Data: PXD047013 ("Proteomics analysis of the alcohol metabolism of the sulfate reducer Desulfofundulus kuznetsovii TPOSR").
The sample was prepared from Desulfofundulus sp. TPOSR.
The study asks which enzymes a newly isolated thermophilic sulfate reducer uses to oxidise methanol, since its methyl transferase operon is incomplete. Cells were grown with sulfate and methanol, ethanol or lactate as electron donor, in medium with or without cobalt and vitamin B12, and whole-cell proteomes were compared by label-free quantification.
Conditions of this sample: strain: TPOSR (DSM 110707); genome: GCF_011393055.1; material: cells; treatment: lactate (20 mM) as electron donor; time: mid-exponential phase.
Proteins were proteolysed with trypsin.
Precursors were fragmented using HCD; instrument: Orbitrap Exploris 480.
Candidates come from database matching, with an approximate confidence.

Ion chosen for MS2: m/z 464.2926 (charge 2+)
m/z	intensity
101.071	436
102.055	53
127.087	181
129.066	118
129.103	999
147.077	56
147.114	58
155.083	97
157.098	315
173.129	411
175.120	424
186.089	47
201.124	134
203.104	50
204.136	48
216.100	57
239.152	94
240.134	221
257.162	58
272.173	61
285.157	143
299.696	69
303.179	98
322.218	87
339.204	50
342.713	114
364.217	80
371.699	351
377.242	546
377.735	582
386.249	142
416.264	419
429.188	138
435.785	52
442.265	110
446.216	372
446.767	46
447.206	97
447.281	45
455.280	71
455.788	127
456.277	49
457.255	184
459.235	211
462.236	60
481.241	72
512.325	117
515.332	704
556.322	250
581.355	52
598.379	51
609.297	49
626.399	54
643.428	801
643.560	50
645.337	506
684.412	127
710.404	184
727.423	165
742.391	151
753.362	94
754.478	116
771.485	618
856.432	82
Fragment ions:
  175.120 y1 +R
  303.179 y2 +Q
  416.264 y3 +L
  515.332 y4 +V
  643.428 y5 +K
  322.218 y5^2+
  771.485 y6 +Q
  386.249 y6^2+
  435.785 y7^2+ +V
  157.098 b2 +GV
  285.157 b3 +Q
  512.325 b5 +KV
  626.399 y5-NH3
  377.735 y6-NH3^2+
  129.103 a2
  257.162 a3
  101.071 immonium Q
Best match: GVQKVLQR 0.99
PTMs: none
Chemical formula: C40H74N14O11
Precursor mass error: +4.8 ppm
Matched intensity: 49%
Cleavages seen: 7 of 7
Order taken from the database: none